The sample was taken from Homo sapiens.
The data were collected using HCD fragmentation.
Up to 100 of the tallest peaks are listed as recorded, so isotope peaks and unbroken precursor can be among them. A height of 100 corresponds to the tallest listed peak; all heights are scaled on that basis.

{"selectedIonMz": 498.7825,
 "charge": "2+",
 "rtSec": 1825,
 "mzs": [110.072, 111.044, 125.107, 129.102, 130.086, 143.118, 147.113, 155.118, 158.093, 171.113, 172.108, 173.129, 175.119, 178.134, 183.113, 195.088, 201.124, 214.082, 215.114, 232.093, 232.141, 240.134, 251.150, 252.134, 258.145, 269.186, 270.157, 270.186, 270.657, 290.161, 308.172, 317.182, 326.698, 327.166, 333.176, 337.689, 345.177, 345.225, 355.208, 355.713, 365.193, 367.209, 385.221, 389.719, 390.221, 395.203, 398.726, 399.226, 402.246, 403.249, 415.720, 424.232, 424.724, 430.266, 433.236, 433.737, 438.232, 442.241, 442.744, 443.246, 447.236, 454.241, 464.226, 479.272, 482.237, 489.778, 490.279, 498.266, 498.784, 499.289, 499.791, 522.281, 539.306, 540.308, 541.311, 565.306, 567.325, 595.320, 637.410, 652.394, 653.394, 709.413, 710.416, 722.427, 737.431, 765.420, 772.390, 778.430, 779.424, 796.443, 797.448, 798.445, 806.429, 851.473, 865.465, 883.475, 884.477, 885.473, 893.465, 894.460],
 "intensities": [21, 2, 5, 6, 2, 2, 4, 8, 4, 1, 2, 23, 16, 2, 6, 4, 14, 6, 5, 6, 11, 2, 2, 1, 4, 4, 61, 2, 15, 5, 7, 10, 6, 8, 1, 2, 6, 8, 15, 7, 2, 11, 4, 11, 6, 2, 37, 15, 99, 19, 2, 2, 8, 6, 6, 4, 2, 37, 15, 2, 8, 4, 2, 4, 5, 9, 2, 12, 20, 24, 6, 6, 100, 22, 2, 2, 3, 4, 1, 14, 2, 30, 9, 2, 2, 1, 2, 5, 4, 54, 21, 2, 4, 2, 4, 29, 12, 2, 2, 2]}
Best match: LSSGLHGLGR 99%
Chemical formula: C42H73N15O13; Monoisotopic mass: 995.5512 Da; Mass error: -0.8 ppm; Share of listed intensity explained: 88%; Source protein: pre-mRNA splicing regulator USH1G (USH1G, Q495M9); Protein's organism: Homo sapiens; Precursor neutral mass: 995.550 Da
Fragment ions: 110.072 (imm. H), 143.118 (internal GL-28), 158.093 (y1-17), 171.113 (internal GL), 173.129 (a2), 175.119 (y1), 183.113 (b2-18), 195.088 (internal HG), 201.124 (b2), 214.082 (internal SSG-18), 215.114 (y2-17), 232.093 (internal SSG), 232.141 (y2), 240.134 (internal SGL-18), 251.150 (internal LH), 258.145 (internal SGL), 270.157 (y5^2), 270.657 (y5^2 iso1), 308.172 (internal GLH), 317.182 (a4), 326.698 (y6^2), 327.166 (b4-18), 345.177 (b4), 345.225 (y3), 355.208 (y7^2), 355.713 (y7^2 iso1), 365.193 (internal GLHG), 385.221 (y4-17), 389.719 (y8-18^2), 390.221 (y8-18^2 iso1), 395.203 (internal SGLH), 398.726 (y8^2), 399.226 (y8^2 iso1), 402.246 (y4), 403.249 (y4 iso1), 433.236 (y9-18^2), 433.737 (y9-18^2 iso1), 442.241 (y9^2), 442.744 (y9^2 iso1), 443.246 (y9^2 iso2), 489.778 (p-18^2), 490.279 (p-18^2 iso1), 498.784 (p^2), 499.289 (p^2 iso1), 499.791 (p^2 iso2), 522.281 (y5-17), 539.306 (y5), 540.308 (y5 iso1), 541.311 (y5 iso2), 567.325 (a6), 595.320 (b6), 652.394 (y6), 653.394 (y6 iso1), 709.413 (y7), 710.416 (y7 iso1), 737.431 (a8), 765.420 (b8), 778.430 (y8-18), 779.424 (y8-17), 796.443 (y8), 797.448 (y8 iso1), 798.445 (y8 iso2), 865.465 (y9-18), 883.475 (y9), 884.477 (y9 iso1), 885.473 (y9 iso2)